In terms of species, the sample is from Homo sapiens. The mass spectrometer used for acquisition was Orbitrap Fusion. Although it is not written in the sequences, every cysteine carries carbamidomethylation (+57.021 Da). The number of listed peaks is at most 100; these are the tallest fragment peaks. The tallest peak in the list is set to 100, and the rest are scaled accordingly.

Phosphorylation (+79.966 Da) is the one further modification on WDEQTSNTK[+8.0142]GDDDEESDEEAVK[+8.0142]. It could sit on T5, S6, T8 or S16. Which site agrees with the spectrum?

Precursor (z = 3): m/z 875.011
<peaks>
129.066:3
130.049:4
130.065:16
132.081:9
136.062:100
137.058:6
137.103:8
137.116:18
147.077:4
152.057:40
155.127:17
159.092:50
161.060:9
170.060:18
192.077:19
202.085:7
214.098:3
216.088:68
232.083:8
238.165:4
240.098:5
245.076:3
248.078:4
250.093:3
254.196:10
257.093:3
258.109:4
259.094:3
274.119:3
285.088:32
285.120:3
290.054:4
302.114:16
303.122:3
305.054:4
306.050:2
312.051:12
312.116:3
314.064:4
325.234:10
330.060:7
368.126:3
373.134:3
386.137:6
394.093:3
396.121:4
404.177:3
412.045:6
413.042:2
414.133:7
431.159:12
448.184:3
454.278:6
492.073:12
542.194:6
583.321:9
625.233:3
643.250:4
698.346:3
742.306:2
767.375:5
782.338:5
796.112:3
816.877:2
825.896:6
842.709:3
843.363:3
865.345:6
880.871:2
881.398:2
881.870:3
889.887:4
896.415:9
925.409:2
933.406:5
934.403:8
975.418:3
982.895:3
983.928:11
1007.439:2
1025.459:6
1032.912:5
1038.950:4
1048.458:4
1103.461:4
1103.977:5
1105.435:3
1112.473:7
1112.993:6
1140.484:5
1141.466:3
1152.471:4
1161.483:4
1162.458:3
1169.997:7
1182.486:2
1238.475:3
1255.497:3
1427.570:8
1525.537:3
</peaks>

The answer is S16, corresponding to WDEQTSNTK[+8.0142]GDDDEES[+79.9663]DEEAVK[+8.0142]. Putting the modification on S16 matches y7 at 865.345, y10 at 1238.475 and y13 at 1525.537; putting it on T8 does not. y7 at 865.345, y10 at 1238.475 and y13 at 1525.537 can be matched with the modification on S16, but not with it on S6. S16 accounts for y7 at 865.345, y10 at 1238.475 and y13 at 1525.537, which T5 cannot do.

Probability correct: 0.99
Explained peaks:
137.116,y1-H2O
155.127,y1
159.092,immonium W
254.196,y2
274.119,a2
302.114,b2
303.122,b2 isotope
325.234,y3
373.134,DEQ internal
404.177,TSNT internal
431.159,b3
454.278,y4
542.194,b4-NH3
583.321,y5
698.346,y6
767.375,y7-H3PO4
782.338,y14-H3PO4²⁺
865.345,y7
889.887,y16-H3PO4²⁺
896.415,y8-H3PO4
933.406,y17-H3PO4²⁺
983.928,y18-H3PO4²⁺
1025.459,y9-H3PO4
1032.912,y18²⁺
1105.435,y9-H2O
1112.473,y20-H3PO4²⁺
1112.993,y20-H3PO4²⁺ isotope
1140.484,y10-H3PO4
1152.471,y20-H2O²⁺
1169.997,y21-H3PO4²⁺
1238.475,y10
1255.497,y11-H3PO4
1427.570,y13-H3PO4
1525.537,y13